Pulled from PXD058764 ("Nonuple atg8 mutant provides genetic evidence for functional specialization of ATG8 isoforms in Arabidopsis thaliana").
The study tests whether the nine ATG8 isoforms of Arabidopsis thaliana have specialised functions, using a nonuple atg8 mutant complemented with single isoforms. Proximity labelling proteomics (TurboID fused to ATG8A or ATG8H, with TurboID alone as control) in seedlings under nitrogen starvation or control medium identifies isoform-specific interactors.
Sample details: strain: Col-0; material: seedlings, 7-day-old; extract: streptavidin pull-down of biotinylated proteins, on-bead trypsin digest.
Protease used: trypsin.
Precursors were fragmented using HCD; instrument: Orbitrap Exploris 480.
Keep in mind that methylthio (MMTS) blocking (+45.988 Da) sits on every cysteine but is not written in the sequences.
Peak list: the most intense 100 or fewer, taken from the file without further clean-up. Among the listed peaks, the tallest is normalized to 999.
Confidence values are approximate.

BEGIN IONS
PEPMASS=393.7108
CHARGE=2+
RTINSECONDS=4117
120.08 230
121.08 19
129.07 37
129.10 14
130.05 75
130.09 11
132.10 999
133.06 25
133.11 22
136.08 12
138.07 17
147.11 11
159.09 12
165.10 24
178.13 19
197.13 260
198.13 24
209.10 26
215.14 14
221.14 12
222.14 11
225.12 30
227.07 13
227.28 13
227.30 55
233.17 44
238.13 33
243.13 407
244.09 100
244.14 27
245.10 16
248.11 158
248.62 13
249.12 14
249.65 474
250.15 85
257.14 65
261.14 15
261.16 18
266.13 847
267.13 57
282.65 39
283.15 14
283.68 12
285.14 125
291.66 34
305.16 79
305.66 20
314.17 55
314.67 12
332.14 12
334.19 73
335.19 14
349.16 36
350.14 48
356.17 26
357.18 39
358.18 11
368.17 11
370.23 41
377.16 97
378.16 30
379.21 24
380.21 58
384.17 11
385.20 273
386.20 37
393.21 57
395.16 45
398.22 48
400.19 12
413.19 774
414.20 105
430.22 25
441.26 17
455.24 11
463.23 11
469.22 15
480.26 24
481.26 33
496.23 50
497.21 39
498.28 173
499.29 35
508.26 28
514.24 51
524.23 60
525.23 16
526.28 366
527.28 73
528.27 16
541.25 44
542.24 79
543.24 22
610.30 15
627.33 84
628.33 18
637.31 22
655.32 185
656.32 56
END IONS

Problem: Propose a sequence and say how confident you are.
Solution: GAHFIEL [fairly confident]

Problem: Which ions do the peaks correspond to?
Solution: imm. F = 120.08, imm. F isotope = 121.08, b2+ = 129.07, y1+ = 132.10, y1+ isotope = 133.11, int AH = 209.10, int FI-CO = 233.17, a3+ = 238.13, y2-H2O+ = 243.13, y2-H2O+ isotope = 244.14, b3-H2O+ = 248.11, b3-H2O+ isotope = 249.12, int HF-CO = 257.14, y2+ = 261.14, int FI = 261.16, b3+ = 266.13, b3+ isotope = 267.13, int HF = 285.14, int AHF = 356.17, parent-NH3++ = 385.20, int HFI = 398.22, b4+ = 413.19, b4+ isotope = 414.20, a5+ = 498.28, a5+ isotope = 499.29, b5+ = 526.28, b5+ isotope = 527.28, a6+ = 627.33, a6+ isotope = 628.33, b6-H2O+ = 637.31, b6+ = 655.32, b6+ isotope = 656.32

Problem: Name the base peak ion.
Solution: m/z 132.10 is due to y1+, that is, the last residue (L), charge 1+.

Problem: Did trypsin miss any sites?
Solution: None were missed.